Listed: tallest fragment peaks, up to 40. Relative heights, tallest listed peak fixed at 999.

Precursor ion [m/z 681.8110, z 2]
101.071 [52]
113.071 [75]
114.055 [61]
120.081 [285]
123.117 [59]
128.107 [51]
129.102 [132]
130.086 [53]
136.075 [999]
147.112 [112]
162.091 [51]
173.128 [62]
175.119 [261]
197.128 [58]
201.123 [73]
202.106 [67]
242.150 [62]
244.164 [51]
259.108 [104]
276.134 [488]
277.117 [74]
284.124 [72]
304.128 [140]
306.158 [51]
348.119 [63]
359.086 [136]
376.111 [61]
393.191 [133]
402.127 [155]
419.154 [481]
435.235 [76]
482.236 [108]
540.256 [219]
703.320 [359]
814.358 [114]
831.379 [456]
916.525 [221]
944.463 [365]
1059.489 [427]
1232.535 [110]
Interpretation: [Delta:H(2)C(2)]-NYDIQYFSMR, medium
Annotation: 175.12 is y1; 306.16 is y2; 393.19 is y3; 540.26 is y4; 703.32 is y5; 831.38 is y6; 944.46 is y7; 1059.49 is y8; 304.13 is b2; 419.15 is b3; 814.36 is y6-NH3; 402.13 is b3-NH3; 113.07 is a1; 276.13 is a2; 242.15 is IQ internal; 101.07 is imm. Q; 120.08 is imm. F; 136.08 is imm. Y

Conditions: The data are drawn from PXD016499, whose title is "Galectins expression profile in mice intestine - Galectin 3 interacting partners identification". organism=Mus musculus. Recorded for this sample: strain: C57BL/6; material: jejunum enterocytes. The proteins had been digested by trypsin. Dissociation method: HCD.